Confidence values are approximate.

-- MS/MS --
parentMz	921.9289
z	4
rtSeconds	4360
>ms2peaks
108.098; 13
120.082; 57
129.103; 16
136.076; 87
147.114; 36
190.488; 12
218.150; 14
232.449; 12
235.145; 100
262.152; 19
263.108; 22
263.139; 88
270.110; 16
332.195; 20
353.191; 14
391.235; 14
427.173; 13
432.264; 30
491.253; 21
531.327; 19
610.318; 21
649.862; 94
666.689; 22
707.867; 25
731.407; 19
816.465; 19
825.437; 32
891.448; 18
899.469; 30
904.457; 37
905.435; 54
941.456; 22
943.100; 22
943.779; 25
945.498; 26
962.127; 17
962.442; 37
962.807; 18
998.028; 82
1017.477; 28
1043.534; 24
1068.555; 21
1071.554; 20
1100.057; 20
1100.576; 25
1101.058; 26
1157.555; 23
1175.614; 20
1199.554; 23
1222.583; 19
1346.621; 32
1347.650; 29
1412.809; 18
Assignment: YVLDFYGGPDDEN[Deamidated]GM[Oxidation]PTFHVDVRPALDSLDNAK
Match probability: 40%
Close rivals: none
Neutral mass: 3683.686 Da
Identified fragments:
imm. F: 120.082
y1-H2O: 129.103
imm. Y: 136.076
y1: 147.114
y2: 218.150
a2: 235.145
b2: 263.139
int. GPD: 270.110
y3: 332.195
b4: 491.253
y12^2+: 649.862
y15^2+: 825.437
y26^3+: 943.100
y27^3+: 962.127
y18^2+: 998.028
y10: 1043.534
y19^2+: 1071.554
y20^2+: 1100.057
y21^2+: 1157.555

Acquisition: Sample species: Saccharomyces cerevisiae. Sample conditions: material: mitochondria; genotype: fmp40 deletion; method: Orbitrap Exploris 480, DDA positive mode. enzyme=trypsin. Fragmentation was done with HCD.